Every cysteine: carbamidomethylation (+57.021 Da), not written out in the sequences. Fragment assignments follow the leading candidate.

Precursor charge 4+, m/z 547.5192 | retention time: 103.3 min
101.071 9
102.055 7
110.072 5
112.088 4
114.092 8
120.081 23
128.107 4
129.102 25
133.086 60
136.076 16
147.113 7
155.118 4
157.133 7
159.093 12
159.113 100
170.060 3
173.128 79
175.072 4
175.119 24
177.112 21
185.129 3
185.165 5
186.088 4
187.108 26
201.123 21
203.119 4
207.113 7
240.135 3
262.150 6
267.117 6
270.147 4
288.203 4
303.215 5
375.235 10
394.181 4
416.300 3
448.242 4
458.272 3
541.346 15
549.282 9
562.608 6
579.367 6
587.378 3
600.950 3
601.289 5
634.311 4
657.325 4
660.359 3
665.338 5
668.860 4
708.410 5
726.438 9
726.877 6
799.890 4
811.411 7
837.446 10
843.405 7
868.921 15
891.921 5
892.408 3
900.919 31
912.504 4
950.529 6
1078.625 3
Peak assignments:
a2 159.113
y14++ 900.919
b2 187.108
y1 175.119
Imm-Y 136.076
y14-CH4SO++ 868.921
y6 837.446
Imm-E 102.055
y13++ 843.405
y13-CH4SO++ 811.411
y7 950.529
y13+++ 562.608
y4 579.367
y14-H2O++ 891.921
y5 708.410
y14+++ isotope 601.289
y2 303.215
y12++ 799.890
Imm-R-NH3 112.088
b3-H2O 270.147
y10++ 668.860
y14-NH3++ 892.408
y14+++ 600.950
y3 416.300
y8 1078.625
Candidate: SVTVDSM(ox)DEEKIEEYLKR
Probability: 0.99
Runners-up: none
Mods: oxidation on M7 | Matched intensity: 43% | Bond coverage: 13 of 17 | From protein: Transcription initiation factor IIE subunit beta (GTF2E2, P29084) | Position in protein: 222-239 | Protein's organism: Homo sapiens | Neutral mass: 2186.048 Da | Order not shown by the fragments: S1-V2, T3-V4, M7-D8

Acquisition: The specimen is from Homo sapiens. Experimental condition: strain: primary erythroid progenitor (CFU-E) cells; material: whole cell lysate; clinical group: healthy donor; treatment: unstimulated, growth factor deprived; method: label-free LC-MS/MS, Q Exactive. Protein cleavage by trypsin. Peptide fragmentation: HCD.